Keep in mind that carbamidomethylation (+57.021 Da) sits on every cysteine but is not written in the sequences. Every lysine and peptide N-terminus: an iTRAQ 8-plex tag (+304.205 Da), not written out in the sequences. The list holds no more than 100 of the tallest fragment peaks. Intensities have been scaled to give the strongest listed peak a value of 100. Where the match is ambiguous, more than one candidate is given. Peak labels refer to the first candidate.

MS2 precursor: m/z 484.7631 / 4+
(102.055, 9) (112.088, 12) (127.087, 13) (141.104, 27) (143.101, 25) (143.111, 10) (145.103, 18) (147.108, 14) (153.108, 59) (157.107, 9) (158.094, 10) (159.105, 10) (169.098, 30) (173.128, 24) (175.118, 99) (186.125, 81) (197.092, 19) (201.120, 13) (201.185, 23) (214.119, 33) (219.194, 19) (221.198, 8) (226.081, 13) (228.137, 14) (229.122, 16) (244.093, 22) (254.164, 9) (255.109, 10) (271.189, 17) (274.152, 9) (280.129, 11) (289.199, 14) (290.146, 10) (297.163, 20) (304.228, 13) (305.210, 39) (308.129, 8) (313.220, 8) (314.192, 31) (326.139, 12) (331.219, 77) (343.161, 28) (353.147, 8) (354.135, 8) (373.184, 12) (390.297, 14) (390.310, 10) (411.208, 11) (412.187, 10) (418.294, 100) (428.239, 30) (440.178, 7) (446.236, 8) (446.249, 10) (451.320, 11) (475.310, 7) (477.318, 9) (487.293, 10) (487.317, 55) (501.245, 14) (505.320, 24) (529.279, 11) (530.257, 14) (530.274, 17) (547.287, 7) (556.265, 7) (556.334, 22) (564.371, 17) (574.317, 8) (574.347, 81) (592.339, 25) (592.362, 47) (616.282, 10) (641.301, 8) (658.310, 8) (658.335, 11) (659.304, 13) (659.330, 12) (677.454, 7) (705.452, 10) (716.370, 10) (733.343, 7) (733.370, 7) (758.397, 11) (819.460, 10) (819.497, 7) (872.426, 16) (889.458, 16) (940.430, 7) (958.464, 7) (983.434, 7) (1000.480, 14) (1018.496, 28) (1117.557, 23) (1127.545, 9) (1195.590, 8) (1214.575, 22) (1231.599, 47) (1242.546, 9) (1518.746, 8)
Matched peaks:
ion	m/z
b1	418.29
y1	175.12
b3-H2O	574.35
int NV-CO	186.13
y2	331.22
b2-H2O	487.32
b3	592.36
y10	1231.60
tag ion	305.21
int NV	214.12
y2-NH3	314.19
y3-H2O	428.24
int NVE	343.16
y8	1018.50
b2	505.32
int SI-CO	173.13
y9	1117.56
int EN	244.09
y10-NH3	1214.58
y7 3+	297.16
a3	564.37
y4-NH3	530.27
int VE	229.12
y7-NH3	872.43
y7	889.46
int IN	228.14
y8-H2O	1000.48
y8-NH3 2+	501.25
a1	390.30
int SI	201.12
y5-NH3	659.30
int EN-H2O	226.08
imm(R-NH3)	112.09
y9 3+	373.18
y4-H2O	529.28
y5-H2O	658.34
y6-NH3	758.40
y10 3+	411.21
y1-NH3	158.09
y3	446.25
y12 2+	716.37
y10 2+	616.28
b4	705.45
imm(E)	102.06
y1-H2O	157.11
y4 2+	274.15
a2	477.32
y13	1518.75
b5	819.50
y4	547.29
a4	677.45
Match: LSSINVENVETN[Deamidated]RR
Conf.: 99%
Close rivals: n/a
Formula: C73[13C]7H138N25[15N]O29 | Monoisotopic mass: 1935.0328 Da | Precursor neutral mass: 1935.023 Da

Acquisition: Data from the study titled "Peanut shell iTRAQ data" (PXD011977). The sample was taken from Arachis hypogaea. Recorded for this sample: run type: fraction series; material: shell; extract: high-pH reversed-phase peptide fraction; itraq channels: mixed treatment conditions. Digestion enzyme: trypsin. Acquisition instrument: TripleTOF 5600.